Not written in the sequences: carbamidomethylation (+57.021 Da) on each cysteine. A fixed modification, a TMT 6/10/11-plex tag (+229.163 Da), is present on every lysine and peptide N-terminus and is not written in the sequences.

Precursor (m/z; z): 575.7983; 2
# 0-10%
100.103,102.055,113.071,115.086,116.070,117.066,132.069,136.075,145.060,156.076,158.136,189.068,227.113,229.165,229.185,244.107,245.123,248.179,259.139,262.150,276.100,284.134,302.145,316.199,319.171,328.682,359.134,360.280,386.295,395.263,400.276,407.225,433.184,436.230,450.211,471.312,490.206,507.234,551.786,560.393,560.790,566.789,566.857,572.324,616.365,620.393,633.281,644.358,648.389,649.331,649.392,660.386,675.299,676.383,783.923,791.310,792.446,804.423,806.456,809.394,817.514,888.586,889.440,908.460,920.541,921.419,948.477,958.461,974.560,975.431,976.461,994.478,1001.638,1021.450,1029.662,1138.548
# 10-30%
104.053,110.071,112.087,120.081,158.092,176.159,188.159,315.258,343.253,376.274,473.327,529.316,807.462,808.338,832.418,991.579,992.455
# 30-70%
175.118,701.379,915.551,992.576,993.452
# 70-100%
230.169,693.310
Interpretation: LDWGMGSR
Probability correct: 0.99
Mods: only the fixed ones; Chemical formula: C47[13C]4H80N13[15N]O14S; Calculated monoisotopic mass: 1149.5804 Da; Explained intensity: 48%; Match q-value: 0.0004; Protein match: Deleted in malignant brain tumors 1 protein-like (NEMVEDRAFT_v1g199744, A7RNK2); Residues: 1271-1278; Protein's organism: Nematostella vectensis; Observed mass: 1149.582 Da; Residues whose order the peaks leave open: none
Fragment matches: y1 (175.118), y2 (262.150), y3 (319.171), y4 (450.211), y5 (507.234), y6 (693.310), y7 (808.338), b1 (343.253), b3 (644.358), b4 (701.379), b5 (832.418), b6 (889.440), y1-NH3 (158.092), y2-NH3 (245.123), y3-NH3 (302.145), y4-NH3 (433.184), y5-NH3 (490.206), y6-H2O (675.299), y7-NH3 (791.310), b7-H2O (958.461), a1 (315.258), a3 (616.365), a5 (804.423), p-H2O++ (566.789), int(MGS) (276.100), int(DWG) (359.134), Imm-M (104.053), Imm-R-NH3 (112.087), whole tag (230.169)

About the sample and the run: Source species: Nematostella vectensis. The sample: material: decellularized mesoglea (extracellular matrix). The enzyme used for digestion was trypsin. Instrument for these spectra: Q Exactive.